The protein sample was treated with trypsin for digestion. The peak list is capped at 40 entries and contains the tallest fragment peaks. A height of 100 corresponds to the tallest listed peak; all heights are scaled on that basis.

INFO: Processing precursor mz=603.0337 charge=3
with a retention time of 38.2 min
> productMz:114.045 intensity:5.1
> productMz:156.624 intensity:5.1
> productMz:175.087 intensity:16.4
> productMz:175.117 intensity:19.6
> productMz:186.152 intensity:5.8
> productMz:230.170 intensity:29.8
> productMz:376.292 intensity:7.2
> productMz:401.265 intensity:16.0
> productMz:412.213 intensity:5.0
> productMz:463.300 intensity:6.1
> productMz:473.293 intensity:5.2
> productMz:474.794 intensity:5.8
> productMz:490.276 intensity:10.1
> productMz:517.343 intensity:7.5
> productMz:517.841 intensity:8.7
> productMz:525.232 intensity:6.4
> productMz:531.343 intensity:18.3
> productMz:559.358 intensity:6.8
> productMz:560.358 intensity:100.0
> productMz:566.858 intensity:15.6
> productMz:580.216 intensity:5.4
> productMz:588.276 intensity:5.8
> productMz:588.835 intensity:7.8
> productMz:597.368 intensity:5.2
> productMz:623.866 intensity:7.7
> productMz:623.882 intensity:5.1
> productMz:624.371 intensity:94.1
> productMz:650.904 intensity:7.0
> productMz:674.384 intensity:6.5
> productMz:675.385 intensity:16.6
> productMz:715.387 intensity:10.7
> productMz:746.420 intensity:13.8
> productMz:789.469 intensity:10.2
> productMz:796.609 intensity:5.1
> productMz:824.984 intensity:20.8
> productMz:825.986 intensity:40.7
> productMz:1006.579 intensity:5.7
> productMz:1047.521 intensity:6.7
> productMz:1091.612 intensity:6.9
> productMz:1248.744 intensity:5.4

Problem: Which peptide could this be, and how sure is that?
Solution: (+229.16)-VK(+229.16)DFLADPSK(+229.16) [99%]

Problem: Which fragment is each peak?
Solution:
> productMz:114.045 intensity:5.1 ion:?
> productMz:156.624 intensity:5.1 ion:?
> productMz:175.087 intensity:16.4 ion:?
> productMz:175.117 intensity:19.6 ion:?
> productMz:186.152 intensity:5.8 ion:?
> productMz:230.170 intensity:29.8 ion:cleaved tag
> productMz:376.292 intensity:7.2 ion:?
> productMz:401.265 intensity:16.0 ion:b3^2
> productMz:412.213 intensity:5.0 ion:?
> productMz:463.300 intensity:6.1 ion:y2
> productMz:473.293 intensity:5.2 ion:internal K(+229.16)D
> productMz:474.794 intensity:5.8 ion:b4^2
> productMz:490.276 intensity:10.1 ion:?
> productMz:517.343 intensity:7.5 ion:?
> productMz:517.841 intensity:8.7 ion:?
> productMz:525.232 intensity:6.4 ion:?
> productMz:531.343 intensity:18.3 ion:b5^2
> productMz:559.358 intensity:6.8 ion:?
> productMz:560.358 intensity:100.0 ion:y3
> productMz:566.858 intensity:15.6 ion:b6^2
> productMz:580.216 intensity:5.4 ion:?
> productMz:588.276 intensity:5.8 ion:?
> productMz:588.835 intensity:7.8 ion:?
> productMz:597.368 intensity:5.2 ion:?
> productMz:623.866 intensity:7.7 ion:?
> productMz:623.882 intensity:5.1 ion:?
> productMz:624.371 intensity:94.1 ion:b7^2
> productMz:650.904 intensity:7.0 ion:?
> productMz:674.384 intensity:6.5 ion:?
> productMz:675.385 intensity:16.6 ion:y4
> productMz:715.387 intensity:10.7 ion:?
> productMz:746.420 intensity:13.8 ion:y5
> productMz:789.469 intensity:10.2 ion:?
> productMz:796.609 intensity:5.1 ion:?
> productMz:824.984 intensity:20.8 ion:?
> productMz:825.986 intensity:40.7 ion:?
> productMz:1006.579 intensity:5.7 ion:y7
> productMz:1047.521 intensity:6.7 ion:?
> productMz:1091.612 intensity:6.9 ion:?
> productMz:1248.744 intensity:5.4 ion:?

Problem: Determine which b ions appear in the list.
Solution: b3, b4, b5, b6 and b7.

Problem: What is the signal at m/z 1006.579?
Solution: m/z 1006.579 is assigned as y7, that is, the last 7 residues (FLADPSK), charge 1+.

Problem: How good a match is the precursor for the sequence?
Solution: Theoretical m/z 603.0359; mass error -3.7 ppm.